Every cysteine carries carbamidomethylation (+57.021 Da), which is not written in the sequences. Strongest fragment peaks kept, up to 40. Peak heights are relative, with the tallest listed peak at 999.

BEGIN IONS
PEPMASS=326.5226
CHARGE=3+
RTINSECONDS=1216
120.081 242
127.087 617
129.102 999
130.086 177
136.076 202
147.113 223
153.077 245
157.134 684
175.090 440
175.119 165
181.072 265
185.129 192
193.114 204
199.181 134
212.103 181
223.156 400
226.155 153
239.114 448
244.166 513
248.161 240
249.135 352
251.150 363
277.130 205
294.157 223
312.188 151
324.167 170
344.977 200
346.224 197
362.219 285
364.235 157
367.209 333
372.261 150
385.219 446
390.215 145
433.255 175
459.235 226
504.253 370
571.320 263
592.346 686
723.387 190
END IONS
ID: [+43.0058]-HILSVHTK
How sure: 0.50
Competing matches: [+43.0058]-HIISVHTK 0.50
The sequence fits with Ile and with Leu.
Measured neutral mass: 976.546 Da
Fragment assignments under the best match: y(1)-H2O at 129.102 | y(3) at 385.219 | y(3)-H2O at 367.209 | b(1) at 181.072 | y(5) at 571.320 | a(1) at 153.077 | y(2) at 248.161 | y(1) at 147.113 | b(2) at 294.157 | y(3)++ at 193.114 | y(1)-NH3 at 130.086 | int(SVH) at 324.167

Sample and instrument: Organism: Homo sapiens. Sample details: clinical group: histologically normal; time: adult; material: CD4+ T cells; extract: basic reversed-phase peptide fractionation; method: basic reversed-phase fractionation, LTQ Orbitrap Elite; fraction: 09. Cleaved with trypsin. The data were collected using HCD fragmentation.